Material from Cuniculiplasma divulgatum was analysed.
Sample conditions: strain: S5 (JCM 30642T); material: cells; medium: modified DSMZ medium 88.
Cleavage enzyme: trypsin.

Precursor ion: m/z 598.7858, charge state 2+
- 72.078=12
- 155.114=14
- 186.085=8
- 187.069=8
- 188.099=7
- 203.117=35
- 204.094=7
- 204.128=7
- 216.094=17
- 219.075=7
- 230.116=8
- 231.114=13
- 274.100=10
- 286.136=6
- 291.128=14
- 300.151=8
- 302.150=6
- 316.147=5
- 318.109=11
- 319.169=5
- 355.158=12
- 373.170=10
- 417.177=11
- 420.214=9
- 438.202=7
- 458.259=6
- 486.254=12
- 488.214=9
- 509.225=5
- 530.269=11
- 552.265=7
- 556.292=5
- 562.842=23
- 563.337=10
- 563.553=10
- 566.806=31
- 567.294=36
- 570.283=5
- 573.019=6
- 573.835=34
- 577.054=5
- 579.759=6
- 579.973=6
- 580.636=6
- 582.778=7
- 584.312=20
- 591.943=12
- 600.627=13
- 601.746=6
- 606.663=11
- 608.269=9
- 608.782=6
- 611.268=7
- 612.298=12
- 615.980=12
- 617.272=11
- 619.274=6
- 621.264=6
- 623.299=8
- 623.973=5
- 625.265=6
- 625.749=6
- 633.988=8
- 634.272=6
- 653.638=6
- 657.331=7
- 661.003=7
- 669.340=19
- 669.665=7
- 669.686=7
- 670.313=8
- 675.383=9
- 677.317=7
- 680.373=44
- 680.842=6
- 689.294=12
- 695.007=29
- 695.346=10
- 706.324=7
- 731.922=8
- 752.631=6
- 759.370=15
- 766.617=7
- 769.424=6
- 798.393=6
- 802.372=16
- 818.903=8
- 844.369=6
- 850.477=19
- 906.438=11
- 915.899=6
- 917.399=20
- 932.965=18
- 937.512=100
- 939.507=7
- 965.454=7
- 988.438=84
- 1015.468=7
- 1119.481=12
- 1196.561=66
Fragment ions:
m/z 204.094: y2+ +QG
m/z 291.128: y3+ +S
m/z 438.202: y4+ +F
m/z 509.225: y5+ +A
m/z 231.114: b2+ +VM
m/z 302.150: b3+ +A
m/z 417.177: b4+ +D
m/z 530.269: b5+ +I
m/z 759.370: b8+ +ASA
m/z 906.438: b9+ +F
m/z 186.085: y2-H2O+
m/z 187.069: y2-NH3+
m/z 274.100: y3-NH3+
m/z 670.313: b7-H2O+
m/z 203.117: a2+
m/z 1196.561: prec+
m/z 72.078: immonium V
Top hit: VMADIASAFSQG
Estimated probability: 90%
Modified residues: none
Formula: C51H81N13O18S
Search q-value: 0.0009
Organism: Cuniculiplasma divulgatum